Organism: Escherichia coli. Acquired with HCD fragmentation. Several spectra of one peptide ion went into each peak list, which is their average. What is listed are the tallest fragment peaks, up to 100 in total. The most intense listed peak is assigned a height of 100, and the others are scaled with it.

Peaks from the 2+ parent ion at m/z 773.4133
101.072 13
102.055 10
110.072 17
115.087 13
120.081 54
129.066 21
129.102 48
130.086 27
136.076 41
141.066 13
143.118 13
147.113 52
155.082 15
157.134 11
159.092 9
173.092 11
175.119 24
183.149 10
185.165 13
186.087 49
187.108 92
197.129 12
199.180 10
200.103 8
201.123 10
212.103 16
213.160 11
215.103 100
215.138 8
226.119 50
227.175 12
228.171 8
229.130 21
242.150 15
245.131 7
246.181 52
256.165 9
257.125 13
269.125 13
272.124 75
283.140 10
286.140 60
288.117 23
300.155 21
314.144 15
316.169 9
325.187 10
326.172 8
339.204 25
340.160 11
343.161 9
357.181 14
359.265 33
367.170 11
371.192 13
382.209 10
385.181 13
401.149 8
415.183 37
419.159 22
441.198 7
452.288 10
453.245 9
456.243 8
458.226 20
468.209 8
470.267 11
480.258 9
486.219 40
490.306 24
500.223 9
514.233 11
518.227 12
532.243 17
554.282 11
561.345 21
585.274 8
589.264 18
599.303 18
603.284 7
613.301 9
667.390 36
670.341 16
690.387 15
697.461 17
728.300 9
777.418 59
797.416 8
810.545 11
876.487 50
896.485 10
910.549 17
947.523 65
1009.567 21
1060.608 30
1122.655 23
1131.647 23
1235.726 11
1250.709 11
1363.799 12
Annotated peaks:
* 147.113 = y1 +K
* 246.181 = y2 +V
* 359.265 = y3 +I
* 490.306 = y4 +M
* 561.345 = y5 +A
* 690.387 = y6 +E
* 777.418 = y7 +S
* 876.487 = y8 +V
* 947.523 = y9 +A
* 1060.608 = y10 +L
* 1131.647 = y11 +A
* 215.103 = b2 +DV
* 286.140 = b3 +A
* 415.183 = b4 +E
* 486.219 = b5 +A
* 599.303 = b6 +L
* 670.341 = b7 +A
* 129.102 = y1-18
* 130.086 = y1-17
* 228.171 = y2-18
* 468.209 = b5-18
* 187.108 = a2
* 458.226 = a5
* 256.165 = ALA internal
* 272.124 = AEA internal
* 288.117 = SEA internal
* 300.155 = VAE internal
* 316.169 = AMI internal
* 371.192 = VAEA internal
* 419.159 = SEAM internal
* 102.055 = immonium E
Rank 1: DVAEALAVSEAMIVK
Assignment confidence: near certain
Chemical formula: C67H116N16O23S
Calculated monoisotopic mass: 1544.8120 Da
Explained intensity: 51%
Bond coverage: 13 of 14
Protein match: HTH-type transcriptional regulator RpiR (rpiR, P0ACS7)
Location: 52-66
Protein's organism: Escherichia coli